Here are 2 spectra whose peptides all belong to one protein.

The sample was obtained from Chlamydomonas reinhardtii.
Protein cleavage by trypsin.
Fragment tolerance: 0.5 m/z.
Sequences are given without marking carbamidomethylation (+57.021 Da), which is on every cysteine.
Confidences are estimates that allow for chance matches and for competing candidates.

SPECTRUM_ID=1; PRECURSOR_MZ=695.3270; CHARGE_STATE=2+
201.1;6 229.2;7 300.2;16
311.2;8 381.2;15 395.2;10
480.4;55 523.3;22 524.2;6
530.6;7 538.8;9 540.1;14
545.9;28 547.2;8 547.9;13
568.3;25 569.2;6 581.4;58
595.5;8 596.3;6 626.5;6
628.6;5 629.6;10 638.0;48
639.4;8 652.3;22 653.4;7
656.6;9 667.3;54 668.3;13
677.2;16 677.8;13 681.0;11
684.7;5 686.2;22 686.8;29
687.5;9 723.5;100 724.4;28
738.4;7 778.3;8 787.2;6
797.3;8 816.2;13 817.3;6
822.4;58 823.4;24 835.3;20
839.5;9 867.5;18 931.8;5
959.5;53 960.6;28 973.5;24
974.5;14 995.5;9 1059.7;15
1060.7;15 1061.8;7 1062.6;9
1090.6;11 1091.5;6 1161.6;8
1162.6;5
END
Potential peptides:
1) DIAMHVAEQGYR (prob. 0.99)
Matched peaks: 723.5 -> y6; 822.4 -> y7; 581.4 -> y10^2; 480.4 -> y8^2; 667.3 -> b6; 959.5 -> y8; 638.0 -> y11^2; 960.6 -> y8 iso1; 545.9 -> y9^2; 724.4 -> y6 iso1; 568.3 -> b5; 823.4 -> y7 iso1; 686.2 -> parent-H2O^2; 523.3 -> y4; 652.3 -> y5; 867.5 -> b8; 300.2 -> b3; 668.3 -> b6 iso1; 1090.6 -> y9; 395.2 -> y3; 995.5 -> b9; 639.4 -> a6; 1161.6 -> y10; 653.4 -> y5 iso1; 229.2 -> b2; 738.4 -> b7; 1091.5 -> y9 iso1; 569.2 -> b5 iso1; 201.1 -> a2; 524.2 -> y4 iso1; 1162.6 -> y10 iso1

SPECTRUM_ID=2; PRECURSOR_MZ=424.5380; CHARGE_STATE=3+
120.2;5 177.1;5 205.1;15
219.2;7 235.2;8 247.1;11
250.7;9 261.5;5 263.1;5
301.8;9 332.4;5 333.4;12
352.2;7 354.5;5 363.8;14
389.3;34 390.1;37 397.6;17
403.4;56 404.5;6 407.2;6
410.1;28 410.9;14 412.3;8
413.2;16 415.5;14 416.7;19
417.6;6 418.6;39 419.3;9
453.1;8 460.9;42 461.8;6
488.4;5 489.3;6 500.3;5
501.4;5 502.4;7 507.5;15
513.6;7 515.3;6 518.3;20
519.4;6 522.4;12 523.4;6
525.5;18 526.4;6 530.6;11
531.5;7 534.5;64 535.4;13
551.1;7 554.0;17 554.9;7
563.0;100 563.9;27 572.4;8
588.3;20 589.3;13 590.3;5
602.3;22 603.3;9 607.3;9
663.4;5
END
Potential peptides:
1) FGM[+15.9949]TPGFEGGKK (prob. 0.99)
Matched peaks: 563.0 -> y11^2; 534.5 -> y10^2; 460.9 -> y9^2; 418.6 -> parent-H2O^3; 389.3 -> y4; 410.1 -> y8^2; 518.3 -> y5; 205.1 -> b2; 333.4 -> y6^2; 607.3 -> b6; 453.1 -> b4; 352.2 -> b3; 519.4 -> y5 iso1; 500.3 -> y5-H2O; 177.1 -> a2; 332.4 -> y3

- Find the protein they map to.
  Dienelactone hydrolase domain-containing protein (CHLRE_06g258600v5, A0A2K3DMK7).

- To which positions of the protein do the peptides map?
  FGMTPGFEGGKK (88-99), DIAMHVAEQGYR (119-130).

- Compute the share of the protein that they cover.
  In residues: 24 of 340, or 7%.